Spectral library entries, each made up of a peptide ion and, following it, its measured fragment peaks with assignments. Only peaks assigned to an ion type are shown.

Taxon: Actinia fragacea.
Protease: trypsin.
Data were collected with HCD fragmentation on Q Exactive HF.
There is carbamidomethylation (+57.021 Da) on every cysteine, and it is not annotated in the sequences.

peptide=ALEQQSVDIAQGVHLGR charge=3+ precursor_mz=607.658
```
101.071/45% <Q immonium>
102.055/19% <E immonium>
110.071/23% <H immonium>
157.133/100% <a2>
175.119/15% <y1>
185.128/63% <b2>
232.140/18% <y2>
302.133/20% <internal SVD>
314.169/14% <b3>
315.165/36% <internal QSV>
419.236/23% <y8^2>
482.281/39% <y4>
533.291/29% <y10^2>
626.341/19% <y12^2>
638.370/53% <y6>
681.859/18% <y13-NH3^2>
745.889/17% <y14-NH3^2>
766.427/44% <y7>
837.465/64% <y8>
950.546/18% <y9>
1065.577/39% <y10>
```
P(correct): 99%

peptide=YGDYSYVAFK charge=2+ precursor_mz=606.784
```
120.081/28% <F immonium>
129.103/35% <y1-H2O>
130.086/7% <y1-NH3>
136.076/100% <Y immonium>
147.113/16% <y1>
193.098/8% <a2>
221.092/10% <b2>
251.103/7% <internal YS>
294.181/8% <y2>
336.119/11% <b3>
350.171/3% <internal SYV>
365.218/11% <y3>
421.208/2% <internal SYVA>
464.288/6% <y4>
627.348/4% <y5>
714.381/9% <y6>
877.444/5% <y7>
992.470/6% <y8>
1049.491/13% <y9>
```
P(correct): 99%

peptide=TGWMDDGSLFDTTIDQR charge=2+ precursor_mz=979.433
```
120.082/10% <F immonium>
159.092/100% <W immonium>
175.119/16% <y1>
244.108/11% <internal GW>
303.178/68% <y2>
345.157/61% <b3>
418.205/21% <y3>
531.290/8% <y4>
632.334/14% <y5>
733.382/25% <y6>
848.410/38% <y7>
995.479/50% <y8>
1108.560/23% <y9>
1195.591/22% <y10>
1252.615/40% <y11>
1367.642/24% <y12>
1482.666/40% <y13>
1613.708/23% <y14>
```
P(correct): 99%

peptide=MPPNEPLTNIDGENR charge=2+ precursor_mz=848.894
```
104.053/28% <M immonium>
175.118/14% <y1>
201.105/20% <a2>
201.122/17% <internal ID-CO>
212.102/5% <internal PN>
229.100/9% <b2>
229.117/11% <internal ID>
244.092/6% <internal NE>
341.144/11% <internal PNE>
343.160/6% <internal NID>
438.196/12% <internal PPNE>
475.225/24% <y4>
569.235/9% <b5>
734.851/9% <y13^2>
783.377/100% <y14^2>
918.422/8% <y8>
1128.560/50% <y10>
1257.595/8% <y11>
1371.639/6% <y12>
1468.698/59% <y13>
```
P(correct): 90%

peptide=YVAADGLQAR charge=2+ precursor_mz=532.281
```
101.071/4% <Q immonium>
115.087/4% <internal AA-CO>
136.076/93% <Y immonium>
143.082/5% <internal AA>
143.118/5% <internal VA-CO>
158.092/3% <y1-NH3>
171.113/7% <internal VA>
175.119/14% <y1>
200.103/2% <internal QA>
235.144/99% <a2>
242.150/3% <internal LQ>
246.157/3% <y2>
263.139/29% <b2>
334.176/8% <b3>
357.190/3% <y3-NH3>
374.214/3% <y3>
487.298/2% <y4>
544.320/41% <y5>
659.346/20% <y6>
730.383/23% <y7>
784.399/3% <y8-NH3>
801.420/100% <y8>
900.487/7% <y9>
```
P(correct): 99%

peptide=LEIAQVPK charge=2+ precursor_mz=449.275
```
101.072/23% <Q immonium>
102.056/27% <E immonium>
129.103/91% <y1-H2O>
130.087/19% <y1-NH3>
147.113/34% <y1>
215.139/100% <a2>
226.155/11% <y2-H2O>
243.134/61% <b2>
244.166/86% <y2>
313.187/40% <internal IAQ>
343.234/13% <y3>
412.256/10% <internal IAQV>
542.331/29% <y5>
655.414/42% <y6>
784.456/13% <y7>
```
P(correct): 99%